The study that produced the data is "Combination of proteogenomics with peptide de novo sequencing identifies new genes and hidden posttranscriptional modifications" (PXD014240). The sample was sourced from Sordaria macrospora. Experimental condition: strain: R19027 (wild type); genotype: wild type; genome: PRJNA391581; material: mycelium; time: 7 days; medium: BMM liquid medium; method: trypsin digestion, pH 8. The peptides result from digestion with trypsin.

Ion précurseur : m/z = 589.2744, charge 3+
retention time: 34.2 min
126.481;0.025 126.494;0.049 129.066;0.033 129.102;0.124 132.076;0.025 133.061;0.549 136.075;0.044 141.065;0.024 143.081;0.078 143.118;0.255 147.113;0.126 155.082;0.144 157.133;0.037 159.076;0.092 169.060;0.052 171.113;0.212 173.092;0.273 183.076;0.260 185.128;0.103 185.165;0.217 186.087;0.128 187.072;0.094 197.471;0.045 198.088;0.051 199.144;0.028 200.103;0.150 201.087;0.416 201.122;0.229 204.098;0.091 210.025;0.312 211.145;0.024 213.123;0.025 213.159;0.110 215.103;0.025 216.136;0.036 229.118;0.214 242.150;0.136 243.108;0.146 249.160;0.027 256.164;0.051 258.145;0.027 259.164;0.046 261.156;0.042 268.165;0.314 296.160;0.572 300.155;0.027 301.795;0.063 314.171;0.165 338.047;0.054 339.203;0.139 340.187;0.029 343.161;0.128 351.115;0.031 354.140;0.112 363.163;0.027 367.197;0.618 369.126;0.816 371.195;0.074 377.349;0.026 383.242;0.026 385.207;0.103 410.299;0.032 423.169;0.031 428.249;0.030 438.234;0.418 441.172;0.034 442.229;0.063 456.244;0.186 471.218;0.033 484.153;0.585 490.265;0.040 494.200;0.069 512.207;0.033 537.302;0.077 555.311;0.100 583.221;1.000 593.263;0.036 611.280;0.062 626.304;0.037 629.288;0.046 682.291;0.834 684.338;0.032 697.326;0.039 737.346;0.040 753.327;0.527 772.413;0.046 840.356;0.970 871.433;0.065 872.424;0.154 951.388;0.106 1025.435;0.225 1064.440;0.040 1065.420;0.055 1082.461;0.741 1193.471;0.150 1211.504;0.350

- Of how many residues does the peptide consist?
  A total of 17 residues.

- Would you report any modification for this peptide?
  Yes (cysteinylation on C16).

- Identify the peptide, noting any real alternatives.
  EAIAAVEGGQSAVVDC[Cysteinyl]K - highly likely, 90%

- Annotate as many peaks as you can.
  129.10 = y1-H2O, 141.07 = internal SA-H2O, 143.08 = internal AA, 143.12 = internal AV-CO, 147.11 = y1, 157.13 = internal AI-CO, 159.08 = internal SA, 169.06 = internal EG-H2O, 171.11 = internal AV, 173.09 = a2, 183.08 = b2-H2O, 185.13 = internal AI, 186.09 = internal GQ, 187.07 = internal EG, 199.14 = internal VV, 201.09 = b2, 201.12 = internal VE-CO, 215.10 = internal VD, 229.12 = internal VE, 242.15 = internal AAV, 243.11 = internal GGQ, 256.16 = internal AIA, 258.15 = internal SAV, 296.16 = b3-H2O, 300.16 = internal AVE, 314.17 = b3, 338.05 = internal DC[Cysteinyl], 343.16 = internal VEGG, 351.12 = y2-H2O, 367.20 = b4-H2O, 369.13 = y2, 371.20 = internal AAVE, 385.21 = b4, 428.25 = a5, 438.23 = b5-H2O, 456.24 = b5, 484.15 = y3, 537.30 = b6-H2O, 555.31 = b6, 583.22 = y4, 682.29 = y5, 753.33 = y6, 840.36 = y7, 951.39 = y8-NH3, 1025.44 = y9, 1064.44 = y10-H2O, 1082.46 = y10, 1211.50 = y11

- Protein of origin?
  Pyruvate decarboxylase (SMACR_04539, A0A8S8ZR47), residues 587 to 603.

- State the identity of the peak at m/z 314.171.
  At m/z 314.171: b3, corresponding to the first 3 residues (EAI), charge 1+.

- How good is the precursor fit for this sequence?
  Theoretical m/z 589.2747; mass error -0.5 ppm.